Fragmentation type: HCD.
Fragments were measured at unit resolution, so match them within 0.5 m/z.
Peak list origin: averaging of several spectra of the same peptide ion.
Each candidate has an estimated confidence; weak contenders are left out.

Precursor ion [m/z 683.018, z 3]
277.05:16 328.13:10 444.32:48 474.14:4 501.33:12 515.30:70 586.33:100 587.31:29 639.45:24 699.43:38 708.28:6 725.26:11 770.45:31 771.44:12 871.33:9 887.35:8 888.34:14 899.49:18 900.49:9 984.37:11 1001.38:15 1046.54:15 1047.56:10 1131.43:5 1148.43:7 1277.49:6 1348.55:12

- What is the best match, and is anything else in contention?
  NPDFNHYLFEALAAVIGR (0.99)

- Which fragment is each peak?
  444.32 -> y4 | 515.30 -> y5 | 586.33 -> y6 | 699.43 -> y7 | 770.45 -> y8 | 899.49 -> y9 | 1046.54 -> y10 | 474.14 -> b4 | 725.26 -> b6 | 888.34 -> b7 | 1001.38 -> b8 | 501.33 -> b8++ | 1148.43 -> b9 | 1277.49 -> b10 | 639.45 -> b10++ | 1348.55 -> b11 | 328.13 -> y3-NH3 | 708.28 -> b6-NH3 | 871.33 -> b7-NH3 | 984.37 -> b8-NH3 | 1131.43 -> b9-NH3 | 587.31 -> y6 isotope | 771.44 -> y8 isotope | 900.49 -> y9 isotope | 1047.56 -> y10 isotope